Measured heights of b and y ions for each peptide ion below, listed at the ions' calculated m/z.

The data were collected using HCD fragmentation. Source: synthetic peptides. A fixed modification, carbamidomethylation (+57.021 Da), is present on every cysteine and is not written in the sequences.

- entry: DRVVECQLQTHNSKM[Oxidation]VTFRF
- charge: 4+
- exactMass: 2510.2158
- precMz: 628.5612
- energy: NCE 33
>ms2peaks
peak 599.3148 100 = b5
peak 470.2722 67 = b4
peak 570.3035 52 = y4
peak 669.3719 38 = y5
peak 887.4040 31 = b7
peak 692.3455 25 = y11^2+
peak 759.3454 24 = b6
peak 380.1763 22 = b6^2+
peak 641.8217 22 = y10^2+
peak 371.2037 21 = b3
peak 469.2558 19 = y3
peak 756.3748 15 = y12^2+
peak 300.1610 15 = b5^2+
peak 812.9169 14 = y13^2+
peak 272.1353 14 = b2
peak 747.3699 11 = y18^3+
peak 816.4073 11 = y6
peak 573.2922 10 = y9^2+
peak 848.4152 9 = b14^2+
peak 322.1874 9 = y2
peak 444.2056 7 = b7^2+
peak 166.0863 7 = y1
peak 683.8303 7 = b11^2+
peak 1000.4880 6 = b8
peak 740.8517 6 = b12^2+
peak 408.7073 6 = y6^2+
peak 615.3008 5 = b10^2+
peak 784.3677 5 = b13^2+
peak 500.7477 5 = b8^2+
peak 542.2803 4 = y13^3+
peak 472.7548 3 = y7^2+
peak 1031.5343 3 = y8
peak 1145.5771 2 = y9
peak 638.3101 2 = y15^3+
peak 1128.5466 2 = b9
peak 614.9577 2 = b15^3+
peak 876.9462 2 = y14^2+
peak 428.2169 2 = y10^3+
peak 516.2708 2 = y8^2+
peak 461.8994 2 = y11^3+
peak 944.5023 2 = y7
peak 584.9665 2 = y14^3+
peak 564.7770 2 = b9^2+
peak 285.6554 1 = y4^2+
peak 956.9615 1 = y15^2+
peak 504.5856 1 = y12^3+
peak 714.3470 1 = y17^3+
peak 647.9805 1 = b16^3+
$$$$

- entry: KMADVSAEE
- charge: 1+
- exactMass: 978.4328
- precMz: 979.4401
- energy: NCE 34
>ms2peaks
peak 446.2068 100 = b4
peak 545.2752 89 = b5
peak 331.1798 46 = b3
peak 703.3444 44 = b7
peak 832.3869 37 = b8
peak 632.3073 34 = b6
peak 260.1427 13 = b2
peak 435.1722 10 = y4
peak 277.1030 10 = y2
peak 348.1401 5 = y3
peak 148.0604 4 = y1
peak 534.2406 4 = y5
peak 720.3046 2 = y7
$$$$

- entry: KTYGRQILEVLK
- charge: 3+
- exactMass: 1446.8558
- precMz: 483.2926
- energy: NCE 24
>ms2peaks
peak 660.3877 100 = y11^2+
peak 609.8639 37 = y10^2+
peak 594.8404 22 = b10^2+
peak 147.1128 19 = y1
peak 651.3824 18 = b11^2+
peak 545.3062 11 = b9^2+
peak 528.3322 6 = y9^2+
peak 260.1969 5 = y2
peak 359.2653 5 = y3
peak 230.1499 3 = b2
peak 480.7849 2 = b8^2+
peak 601.3920 2 = y5
peak 488.3079 2 = y4
peak 303.6715 2 = b5^2+
peak 424.2429 2 = b7^2+
peak 1188.6736 1 = b10
peak 842.5346 1 = y7
peak 714.4760 1 = y6
peak 1089.6051 1 = b9
peak 367.7008 1 = b6^2+
peak 960.5625 1 = b8
peak 499.8215 1 = y8^2+
peak 393.2133 1 = b3
$$$$

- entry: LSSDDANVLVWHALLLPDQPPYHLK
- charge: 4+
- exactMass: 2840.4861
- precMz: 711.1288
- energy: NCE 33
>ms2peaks
peak 754.4246 100 = y6
peak 377.7159 45 = y6^2+
peak 1094.5629 34 = y9
peak 657.3719 33 = y5
peak 547.7851 32 = y9^2+
peak 201.1234 31 = b2
peak 397.2558 11 = y3
peak 704.8464 10 = b13^2+
peak 882.4832 9 = y7
peak 997.5101 9 = y8
peak 761.3884 8 = b14^2+
peak 147.1128 6 = y1
peak 802.3577 6 = b8
peak 260.1969 6 = y2
peak 1207.6470 5 = y10
peak 817.9305 5 = b15^2+
peak 1320.7311 4 = y11
peak 560.3191 4 = y4
peak 914.4988 4 = y15^2+
peak 1521.7697 4 = b14
peak 329.1896 4 = y5^2+
peak 821.4592 4 = y14^2+
peak 604.3271 3 = y10^2+
peak 703.2893 3 = b7
peak 403.1823 3 = b4
peak 518.2093 3 = b5
peak 1408.6855 3 = b13
peak 874.4725 2 = b16^2+
peak 1020.5751 2 = y17^2+
peak 1634.8536 2 = b15
peak 1127.1307 2 = y19^2+
peak 964.0331 2 = y16^2+
peak 1433.8151 2 = y12
peak 589.2464 2 = b6
peak 1014.5102 2 = b10
peak 1747.9377 2 = b16
peak 1070.1093 1 = y18^2+
peak 1162.6493 1 = y20^2+
peak 441.7452 1 = y7^2+
$$$$

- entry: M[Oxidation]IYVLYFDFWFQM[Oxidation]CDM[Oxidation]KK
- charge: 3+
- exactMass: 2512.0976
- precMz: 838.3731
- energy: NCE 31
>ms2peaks
peak 261.1267 100 = b2
peak 424.1901 88 = b3
peak 995.9305 66 = y14^2+
peak 1126.9963 57 = y16^2+
peak 1119.4631 56 = y8
peak 939.3884 43 = y13^2+
peak 857.8568 35 = y12^2+
peak 1045.4646 34 = y15^2+
peak 1305.5425 31 = y9
peak 147.1128 26 = y1
peak 422.2432 25 = y3
peak 523.2585 24 = b4
peak 972.3947 24 = y7
peak 1452.6108 20 = y10
peak 726.8091 15 = y10^2+
peak 653.2748 15 = y9^2+
peak 844.3362 15 = y6
peak 537.2701 15 = y4
peak 784.3226 14 = y11^2+
peak 636.3425 13 = b5
$$$$

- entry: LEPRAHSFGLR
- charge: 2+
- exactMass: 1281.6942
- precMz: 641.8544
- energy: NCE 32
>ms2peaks
peak 520.7911 100 = y9^2+
peak 175.1190 8 = y1
peak 787.4210 5 = y7
peak 243.1339 3 = b2
peak 1108.5898 3 = b10
peak 716.3839 2 = y6
peak 498.2565 2 = b9^2+
peak 579.3250 2 = y5
peak 496.2878 1 = b4
peak 995.5057 1 = b9
peak 554.7985 1 = b10^2+
peak 704.3839 1 = b6
peak 791.4158 1 = b7
peak 396.2116 1 = b7^2+
peak 492.2929 1 = y4
peak 585.3123 1 = y10^2+
peak 938.4843 1 = b8
peak 567.3250 1 = b5
peak 472.2647 1 = y8^2+
$$$$

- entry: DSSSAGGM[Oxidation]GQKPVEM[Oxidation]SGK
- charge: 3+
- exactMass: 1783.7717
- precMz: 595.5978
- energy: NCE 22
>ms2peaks
peak 669.3130 100 = y13^2+
peak 791.8636 99 = y16^2+
peak 704.8316 57 = y14^2+
peak 748.3476 40 = y15^2+
peak 203.0663 36 = b2
peak 290.0983 17 = b3
peak 448.1674 12 = b5
peak 640.8023 8 = y12^2+
peak 763.3655 7 = y7
peak 377.1303 3 = b4
peak 538.7739 3 = y10^2+
$$$$